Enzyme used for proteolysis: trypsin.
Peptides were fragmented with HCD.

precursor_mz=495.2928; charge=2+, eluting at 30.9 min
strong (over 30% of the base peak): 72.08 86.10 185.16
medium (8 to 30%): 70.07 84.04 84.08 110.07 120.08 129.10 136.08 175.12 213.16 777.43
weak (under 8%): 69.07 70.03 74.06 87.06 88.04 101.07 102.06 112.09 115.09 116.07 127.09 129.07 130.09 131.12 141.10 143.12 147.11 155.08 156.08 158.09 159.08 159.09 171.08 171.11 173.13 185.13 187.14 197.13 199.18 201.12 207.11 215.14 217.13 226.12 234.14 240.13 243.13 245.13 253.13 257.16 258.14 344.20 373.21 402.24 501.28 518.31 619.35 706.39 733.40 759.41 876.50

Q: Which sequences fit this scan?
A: {"LVASTPFVR": "secure, 99%"}

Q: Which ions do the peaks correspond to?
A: {"86.10": "L/I immonium", "72.08": "V immonium", "185.16": "a2", "70.07": "P immonium", "120.08": "F immonium", "777.43": "y7", "175.12": "y1", "213.16": "b2", "143.12": "int. VA-CO", "518.31": "y4", "74.06": "T immonium", "706.39": "y6", "171.11": "int. VA", "501.28": "y4-NH3", "245.13": "int. PF", "158.09": "y1-NH3", "258.14": "int. VAS", "257.16": "y2-NH3", "876.50": "y8", "217.13": "int. PF-CO", "112.09": "R-NH3 immonium", "240.13": "int. VAS-H2O", "159.08": "int. AS", "759.41": "y7-H2O"}